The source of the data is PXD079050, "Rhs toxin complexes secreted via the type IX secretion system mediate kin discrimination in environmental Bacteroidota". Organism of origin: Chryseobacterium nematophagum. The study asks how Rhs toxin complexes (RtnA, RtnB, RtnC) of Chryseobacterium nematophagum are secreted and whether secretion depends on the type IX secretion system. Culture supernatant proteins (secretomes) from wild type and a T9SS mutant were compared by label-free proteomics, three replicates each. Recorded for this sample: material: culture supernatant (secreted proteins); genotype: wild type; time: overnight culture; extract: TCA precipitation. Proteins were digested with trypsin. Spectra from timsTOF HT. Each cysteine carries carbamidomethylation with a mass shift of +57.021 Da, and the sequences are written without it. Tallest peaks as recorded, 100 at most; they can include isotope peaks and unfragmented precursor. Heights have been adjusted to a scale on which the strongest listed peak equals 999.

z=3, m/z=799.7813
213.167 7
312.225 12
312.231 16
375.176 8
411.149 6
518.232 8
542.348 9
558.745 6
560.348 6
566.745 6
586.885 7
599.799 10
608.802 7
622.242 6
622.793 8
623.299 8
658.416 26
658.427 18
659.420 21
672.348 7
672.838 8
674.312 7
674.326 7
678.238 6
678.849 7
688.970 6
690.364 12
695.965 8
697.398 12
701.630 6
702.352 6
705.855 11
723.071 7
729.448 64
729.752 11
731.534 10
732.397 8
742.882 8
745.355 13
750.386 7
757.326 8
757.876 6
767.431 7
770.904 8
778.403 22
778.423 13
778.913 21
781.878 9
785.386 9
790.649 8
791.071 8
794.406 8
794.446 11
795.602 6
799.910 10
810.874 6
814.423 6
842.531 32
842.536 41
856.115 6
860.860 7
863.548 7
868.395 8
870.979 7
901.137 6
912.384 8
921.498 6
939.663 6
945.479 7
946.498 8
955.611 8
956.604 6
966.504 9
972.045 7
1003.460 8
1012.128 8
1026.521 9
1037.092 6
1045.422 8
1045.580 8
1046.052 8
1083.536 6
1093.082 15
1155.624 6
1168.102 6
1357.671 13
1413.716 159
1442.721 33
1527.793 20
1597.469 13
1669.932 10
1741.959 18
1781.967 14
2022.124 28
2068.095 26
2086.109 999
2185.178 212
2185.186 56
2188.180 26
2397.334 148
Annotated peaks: 2086.109 (y(19)) | 2185.178 (y(20)) | 2397.334 (p) | 729.448 (y(7)) | 842.536 (y(8)) | 1442.721 (b(13)) | 2022.124 (y(19)-CH4SO) | 658.416 (y(6)) | 2068.095 (y(19)-H2O) | 778.403 (b(14)++) | 659.420 (y(6) isotope) | 312.231 (b(3)) | 1093.082 (y(20)++) | 542.348 (y(10)++) | 946.498 (b(18)-H2O++) | 955.611 (y(9))
What it could be: {"VLVPVM[Oxidation]DSKAEEQILAVADLIK": 0.90}
Modified residues: oxidation on M6; Molecular formula: C107H185N25O34S; Calculated monoisotopic mass: 2396.3236 Da; Mass error: -0.7 ppm; Explained intensity: 64%; Taxon: Chryseobacterium nematophagum; Observed mass: 2396.322 Da; Order not shown by the fragments: V1-L2, P4-E12, V17-K22